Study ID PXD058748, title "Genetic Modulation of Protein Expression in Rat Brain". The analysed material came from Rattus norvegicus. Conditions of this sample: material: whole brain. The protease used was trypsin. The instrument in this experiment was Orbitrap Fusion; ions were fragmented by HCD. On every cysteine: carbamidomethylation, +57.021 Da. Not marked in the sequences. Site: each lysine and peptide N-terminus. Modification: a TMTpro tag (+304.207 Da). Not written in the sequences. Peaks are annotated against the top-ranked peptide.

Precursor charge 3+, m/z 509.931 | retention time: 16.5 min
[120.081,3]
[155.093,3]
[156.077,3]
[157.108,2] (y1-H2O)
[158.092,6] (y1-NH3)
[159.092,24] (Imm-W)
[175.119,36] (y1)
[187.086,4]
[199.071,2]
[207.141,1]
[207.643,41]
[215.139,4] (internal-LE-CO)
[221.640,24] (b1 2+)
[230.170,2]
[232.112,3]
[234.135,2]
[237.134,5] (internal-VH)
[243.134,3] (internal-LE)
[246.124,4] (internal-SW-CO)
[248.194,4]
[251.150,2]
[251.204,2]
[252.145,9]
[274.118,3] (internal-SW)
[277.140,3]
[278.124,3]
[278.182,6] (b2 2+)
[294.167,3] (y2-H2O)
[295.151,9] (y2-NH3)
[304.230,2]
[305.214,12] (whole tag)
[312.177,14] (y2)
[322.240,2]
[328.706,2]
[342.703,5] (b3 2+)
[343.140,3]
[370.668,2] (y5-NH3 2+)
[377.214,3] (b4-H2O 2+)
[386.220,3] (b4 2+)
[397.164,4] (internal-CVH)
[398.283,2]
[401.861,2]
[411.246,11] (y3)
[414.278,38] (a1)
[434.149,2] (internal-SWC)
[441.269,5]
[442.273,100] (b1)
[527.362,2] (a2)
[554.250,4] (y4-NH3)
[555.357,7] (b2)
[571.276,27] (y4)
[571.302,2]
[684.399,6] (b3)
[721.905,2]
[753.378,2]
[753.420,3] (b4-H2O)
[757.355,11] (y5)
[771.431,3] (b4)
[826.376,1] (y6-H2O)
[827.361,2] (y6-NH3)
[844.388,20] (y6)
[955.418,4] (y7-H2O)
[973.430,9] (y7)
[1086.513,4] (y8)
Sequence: HLESWCVHR
Match probability: 99%
Modified residues: only the fixed ones | Chemical formula: C61[13C]7H103N19[15N]2O17S | Explained intensity: 80% | Protein match: NADH dehydrogenase [ubiquinone] 1 beta subcomplex subunit 9 (Ndufb9, B5DER0) | Residues: 26-34 | Organism: Rattus norvegicus | Neutral mass: 1526.771 Da | Stretches of unproven order: none